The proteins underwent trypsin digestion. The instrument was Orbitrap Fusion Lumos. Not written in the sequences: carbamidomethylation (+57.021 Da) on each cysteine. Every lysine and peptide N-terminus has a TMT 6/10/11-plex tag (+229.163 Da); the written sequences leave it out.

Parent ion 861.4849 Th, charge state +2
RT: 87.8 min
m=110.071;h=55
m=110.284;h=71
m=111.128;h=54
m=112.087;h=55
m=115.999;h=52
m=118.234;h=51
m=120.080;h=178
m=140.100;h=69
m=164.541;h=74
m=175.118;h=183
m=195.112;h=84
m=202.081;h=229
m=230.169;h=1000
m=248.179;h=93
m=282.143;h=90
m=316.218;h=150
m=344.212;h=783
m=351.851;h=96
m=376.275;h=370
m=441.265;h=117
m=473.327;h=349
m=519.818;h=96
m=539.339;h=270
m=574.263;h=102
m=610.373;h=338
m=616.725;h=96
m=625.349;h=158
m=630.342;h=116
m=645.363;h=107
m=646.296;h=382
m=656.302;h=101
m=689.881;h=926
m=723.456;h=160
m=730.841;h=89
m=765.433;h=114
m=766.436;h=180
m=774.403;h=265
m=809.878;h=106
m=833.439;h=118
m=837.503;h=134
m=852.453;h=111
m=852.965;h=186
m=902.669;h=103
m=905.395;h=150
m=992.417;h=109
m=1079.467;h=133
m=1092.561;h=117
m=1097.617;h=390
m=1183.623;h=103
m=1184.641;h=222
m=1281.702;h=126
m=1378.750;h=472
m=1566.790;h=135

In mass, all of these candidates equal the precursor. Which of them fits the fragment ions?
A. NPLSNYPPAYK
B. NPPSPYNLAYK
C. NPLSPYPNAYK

Choose B, NPPSPYNLAYK.

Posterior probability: 0.99
Ion assignments:
376.275 → y1
539.339 → y2
610.373 → y3
723.456 → y4
837.503 → y5
1097.617 → y7
1184.641 → y8
1281.702 → y9
1378.750 → y10
689.881 → y10++
344.212 → b1
441.265 → b2
625.349 → b4
1183.623 → b9
316.218 → a1
852.965 → parent-NH3++
195.112 → internal PP
282.143 → internal PPS
656.302 → internal PPSPYN
230.169 → whole tag